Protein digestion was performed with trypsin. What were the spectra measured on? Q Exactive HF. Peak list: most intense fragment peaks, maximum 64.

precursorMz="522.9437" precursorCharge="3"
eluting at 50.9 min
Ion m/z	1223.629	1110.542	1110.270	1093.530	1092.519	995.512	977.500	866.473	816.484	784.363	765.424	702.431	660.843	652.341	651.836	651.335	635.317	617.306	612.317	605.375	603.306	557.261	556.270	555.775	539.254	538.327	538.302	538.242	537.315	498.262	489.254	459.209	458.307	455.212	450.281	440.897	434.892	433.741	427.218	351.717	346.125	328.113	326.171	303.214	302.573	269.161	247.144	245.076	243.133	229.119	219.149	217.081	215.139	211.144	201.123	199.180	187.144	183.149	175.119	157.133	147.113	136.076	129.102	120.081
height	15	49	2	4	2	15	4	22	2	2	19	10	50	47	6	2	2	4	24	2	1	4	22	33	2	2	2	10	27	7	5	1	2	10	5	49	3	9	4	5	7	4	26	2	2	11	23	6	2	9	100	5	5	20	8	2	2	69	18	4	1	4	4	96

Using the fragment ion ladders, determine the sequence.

At charge 3+, a precursor m/z of 522.9437 gives a neutral mass of 1565.809 Da.

y ions, from the C-terminus, starting at water plus a proton (19.018):
y1 175.119: +156.101 = R
y2 303.214: +128.095 = K
y3 450.281: +147.067 = F
y4 537.315: +87.034 = S
y5 652.341: +115.026 = D
y6 765.424: +113.083 = L/I
y7 866.473: +101.049 = T
y8 995.512: +129.039 = E
y9 1110.542: +115.030 = D
y10 1223.629: +113.087 = L/I
What remains between the final y ion and the whole peptide (MH+)? 343.19 = a gap (residues unknown)

So far the sequence reads [gap 343.19]LDETLDSFKR, with masses in place of the unread parts. I and L are not distinguished.

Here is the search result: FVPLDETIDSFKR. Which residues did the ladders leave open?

FVP accounts for the 343.19 gap (calc. 343.190).
Calculated mass 1565.809 Da; observed 1565.809 Da.

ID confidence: confident
Peak annotations: 175.119 [y1], 303.214 [y2], 450.281 [y3], 537.315 [y4], 269.161 [y4^2], 652.341 [y5], 765.424 [y6], 866.473 [y7], 433.741 [y7^2], 995.512 [y8], 498.262 [y8^2], 1110.542 [y9], 555.775 [y9^2], 1223.629 [y10], 612.317 [y10^2], 660.843 [y11^2], 440.897 [y11^3], 247.144 [b2], 635.317 [y5-NH3], 977.500 [y8-H2O], 489.254 [y8-H2O^2], 603.306 [y10-H2O^2], 651.836 [y11-H2O^2], 219.149 [a2], 183.149 [internal-PL-CO], 187.144 [internal-TI-CO], 201.123 [internal-LD-CO], 211.144 [internal-PL], 215.139 [internal-TI], 217.081 [internal-DE-CO], 229.119 [internal-LD], 245.076 [internal-DE], 326.171 [internal-PLD], 328.113 [internal-DET-H2O], 346.125 [internal-DET], 455.212 [internal-PLDE], 459.209 [internal-LDET], 120.081 [immonium F]